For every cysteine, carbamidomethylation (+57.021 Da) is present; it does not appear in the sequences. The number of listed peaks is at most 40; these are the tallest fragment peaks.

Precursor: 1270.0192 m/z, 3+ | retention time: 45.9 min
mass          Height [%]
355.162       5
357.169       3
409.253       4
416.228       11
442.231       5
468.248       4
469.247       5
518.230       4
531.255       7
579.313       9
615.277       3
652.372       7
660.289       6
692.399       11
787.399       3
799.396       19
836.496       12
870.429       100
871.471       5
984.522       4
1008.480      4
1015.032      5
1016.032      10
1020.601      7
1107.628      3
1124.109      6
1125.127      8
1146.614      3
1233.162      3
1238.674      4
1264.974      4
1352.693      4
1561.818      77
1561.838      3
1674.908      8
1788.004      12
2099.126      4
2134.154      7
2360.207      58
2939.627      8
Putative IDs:
1. ADVGVPLIALASLEVPAYPADALPPELAAIPIEDPGSR: 0.90
Chemical formula: C174H279N41O54 | Theoretical neutral mass: 3807.0346 Da | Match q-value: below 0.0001 | Protein match: Orotate phosphoribosyltransferase (pyrE, B8H621) | Stretches of unproven order: A1-V5, P6-L7, I8-A9, L10-A11, L13-V15, P16-Y18, P19-A22, P24-E26, L27-I30, P31-I32, P35-R38
Fragment assignments: internal PADA at 355.162, y4 at 416.228, b5 at 442.231, internal PADAL at 468.248, y5 at 531.255, internal PPELAA at 579.313, internal PAYPAD at 615.277, b7 at 652.372, y6 at 660.289, b9 at 836.496, y8 at 870.429, y20 2+ at 1015.032, b11 at 1020.601, b12 at 1107.628, y12 at 1238.674, y15 at 1561.818, y16 at 1674.908, b22 at 2134.154, y23 at 2360.207

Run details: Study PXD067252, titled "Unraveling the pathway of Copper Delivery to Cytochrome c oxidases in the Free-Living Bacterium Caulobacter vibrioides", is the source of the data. The sample originates from Caulobacter vibrioides NA1000. Experimental condition: strain: NA1000; material: whole cells. The peptides come from proteins digested with trypsin. MS/MS acquired on timsTOF Pro.